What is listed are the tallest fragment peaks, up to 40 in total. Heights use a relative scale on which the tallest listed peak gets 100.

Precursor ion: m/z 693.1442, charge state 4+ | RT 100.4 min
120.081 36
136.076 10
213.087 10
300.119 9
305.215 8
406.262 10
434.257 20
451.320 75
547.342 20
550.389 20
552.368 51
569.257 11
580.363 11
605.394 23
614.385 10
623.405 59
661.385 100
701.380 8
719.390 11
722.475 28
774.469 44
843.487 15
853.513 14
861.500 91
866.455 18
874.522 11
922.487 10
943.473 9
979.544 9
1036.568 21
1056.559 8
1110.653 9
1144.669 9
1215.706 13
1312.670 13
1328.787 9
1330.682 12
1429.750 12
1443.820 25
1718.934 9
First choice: [TMTpro]-EINLSPDSTSVIVSGLMVATK[TMTpro] (99%)
Modifications: a TMTpro tag on the N-terminus and a TMTpro tag on K21
Intensity explained: 69%
Source protein: Fibronectin (Fn1, P04937)
Neutral mass: 2768.548 Da
Order not fixed by the main ion series: P6-V13, S14-L16
Assigned peaks: 213.087: int. PD, 300.119: int. SPD, 305.215: cleaved tag, 406.262: a(1), 434.257: b(1), 451.320: y(1), 547.342: b(2), 552.368: y(2), 605.394: y(3)-H2O, 623.405: y(3), 661.385: b(3), 722.475: y(4), 774.469: b(4), 843.487: b(5)-H2O, 853.513: y(5), 861.500: b(5), 1056.559: b(7)-NH3, 1110.653: y(8), 1330.682: b(10)-H2O, 1429.750: b(11)-H2O

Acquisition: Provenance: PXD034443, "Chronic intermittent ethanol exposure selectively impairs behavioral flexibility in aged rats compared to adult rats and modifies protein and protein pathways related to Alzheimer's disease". The sample is from Rattus norvegicus. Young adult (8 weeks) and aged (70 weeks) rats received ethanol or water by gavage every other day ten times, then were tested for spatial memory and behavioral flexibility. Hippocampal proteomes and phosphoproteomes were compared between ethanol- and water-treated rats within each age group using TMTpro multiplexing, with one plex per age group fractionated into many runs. Conditions of this sample: material: hippocampus; time: young adult (8 weeks old at start); tmt mix: ethanol gavage and water gavage rats; fraction: 11. Protein digestion was performed with trypsin. The instrument in this experiment was Q Exactive HF.